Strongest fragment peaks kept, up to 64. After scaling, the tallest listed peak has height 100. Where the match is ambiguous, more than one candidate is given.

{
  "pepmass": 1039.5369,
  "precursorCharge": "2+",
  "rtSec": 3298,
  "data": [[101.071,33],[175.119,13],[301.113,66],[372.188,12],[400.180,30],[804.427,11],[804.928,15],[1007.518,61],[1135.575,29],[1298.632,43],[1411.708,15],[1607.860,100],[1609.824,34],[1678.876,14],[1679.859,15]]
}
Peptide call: GDQVAPVLYQPH[Carbamidomethyl]LEALDR
Assignment confidence: very low
Runners-up: GDQVAPVLYQPHLEALD[Carbamidomethyl]R, very low; GDQVAPVLYQPHLE[Carbamidomethyl]ALDR, very low
The doubt is over which residue is modified.
Fragment assignments for the first candidate:
175.119: y1 +R
1007.518: y8
1135.575: y9 +Q
1298.632: y10 +Y
1411.708: y11 +L
1607.860: y13 +PV
804.427: y13++
1678.876: y14 +A
301.113: b3 +GDQ
400.180: b4 +V
372.188: a4
101.071: Imm-Q
804.928: y13++ isotope

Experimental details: The sample was prepared from Homo sapiens. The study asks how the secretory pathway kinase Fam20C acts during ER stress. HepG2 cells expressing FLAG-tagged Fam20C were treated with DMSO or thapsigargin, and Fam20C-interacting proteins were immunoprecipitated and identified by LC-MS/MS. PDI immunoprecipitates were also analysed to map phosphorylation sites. Sample details: strain: HepG2; material: cells; genotype: FLAG-tagged Fam20C overexpression; extract: anti-FLAG immunoprecipitation, in-gel digest. The digestion used trypsin. MS instrument: Q Exactive | fragmentation: HCD.